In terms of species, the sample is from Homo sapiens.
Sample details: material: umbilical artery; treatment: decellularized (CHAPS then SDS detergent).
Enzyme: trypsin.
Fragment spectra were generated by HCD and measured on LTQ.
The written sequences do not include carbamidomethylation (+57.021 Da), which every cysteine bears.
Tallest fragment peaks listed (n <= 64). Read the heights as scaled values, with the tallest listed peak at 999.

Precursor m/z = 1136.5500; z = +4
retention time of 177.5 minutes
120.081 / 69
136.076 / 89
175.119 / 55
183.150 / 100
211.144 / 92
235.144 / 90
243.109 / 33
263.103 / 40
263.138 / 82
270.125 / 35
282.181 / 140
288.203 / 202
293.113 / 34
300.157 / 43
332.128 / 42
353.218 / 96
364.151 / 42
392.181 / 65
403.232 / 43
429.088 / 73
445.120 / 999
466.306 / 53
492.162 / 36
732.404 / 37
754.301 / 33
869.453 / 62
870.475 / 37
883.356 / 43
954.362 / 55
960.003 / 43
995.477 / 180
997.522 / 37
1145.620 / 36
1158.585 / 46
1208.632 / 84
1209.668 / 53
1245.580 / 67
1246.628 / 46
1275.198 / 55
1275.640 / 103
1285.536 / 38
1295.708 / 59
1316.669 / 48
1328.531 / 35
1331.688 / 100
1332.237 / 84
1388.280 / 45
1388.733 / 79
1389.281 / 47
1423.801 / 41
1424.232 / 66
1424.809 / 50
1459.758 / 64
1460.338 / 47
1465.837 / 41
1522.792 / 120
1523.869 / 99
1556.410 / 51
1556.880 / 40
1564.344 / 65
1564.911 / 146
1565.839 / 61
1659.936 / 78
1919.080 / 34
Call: VYEACMEAFDSLPLAALLNQQFLCVHGGLSPEIHTLDDIR (fairly confident)
Mods: only the fixed ones
Chemical formula: C201H312N52O62S3
Theoretical neutral mass: 4542.2022 Da
Bond coverage: 16 of 39
Protein: Serine/threonine-protein phosphatase 2B catalytic subunit beta isoform (PPP3CB, P16298)
Organism: Homo sapiens
Residues the ladder does not order: V1-Y2, A4-M6, F9-L12, P13-L17, L18-L23, C24-H26, G27-L29, P31-I33, T35-D37
Annotation:
120.081 / 69 [imm(F)]
136.076 / 89 [imm(Y)]
175.119 / 55 [y1]
183.150 / 100 [?]
211.144 / 92 [?]
235.144 / 90 [a2]
243.109 / 33 [?]
263.103 / 40 [?]
263.138 / 82 [b2]
270.125 / 35 [?]
282.181 / 140 [internal PLA]
288.203 / 202 [y2]
293.113 / 34 [?]
300.157 / 43 [?]
332.128 / 42 [internal MEA]
353.218 / 96 [internal PLAA]
364.151 / 42 [internal YEA]
392.181 / 65 [b3]
403.232 / 43 [y3]
429.088 / 73 [?]
445.120 / 999 [?]
466.306 / 53 [internal PLAAL]
492.162 / 36 [internal EACM]
732.404 / 37 [y6]
754.301 / 33 [b6]
869.453 / 62 [y7]
870.475 / 37 [?]
883.356 / 43 [b7]
954.362 / 55 [b8]
960.003 / 43 [y17(2+)]
995.477 / 180 [?]
997.522 / 37 [?]
1145.620 / 36 [y20-NH3(2+)]
1158.585 / 46 [?]
1208.632 / 84 [y10]
1209.668 / 53 [?]
1245.580 / 67 [?]
1246.628 / 46 [?]
1275.198 / 55 [?]
1275.640 / 103 [?]
1285.536 / 38 [b11-H2O]
1295.708 / 59 [y11]
1316.669 / 48 [?]
1328.531 / 35 [?]
1331.688 / 100 [y23(2+)]
1332.237 / 84 [?]
1388.280 / 45 [?]
1388.733 / 79 [?]
1389.281 / 47 [?]
1423.801 / 41 [?]
1424.232 / 66 [?]
1424.809 / 50 [?]
1459.758 / 64 [?]
1460.338 / 47 [?]
1465.837 / 41 [?]
1522.792 / 120 [y14]
1523.869 / 99 [?]
1556.410 / 51 [?]
1556.880 / 40 [?]
1564.344 / 65 [y28(2+)]
1564.911 / 146 [?]
1565.839 / 61 [?]
1659.936 / 78 [?]
1919.080 / 34 [?]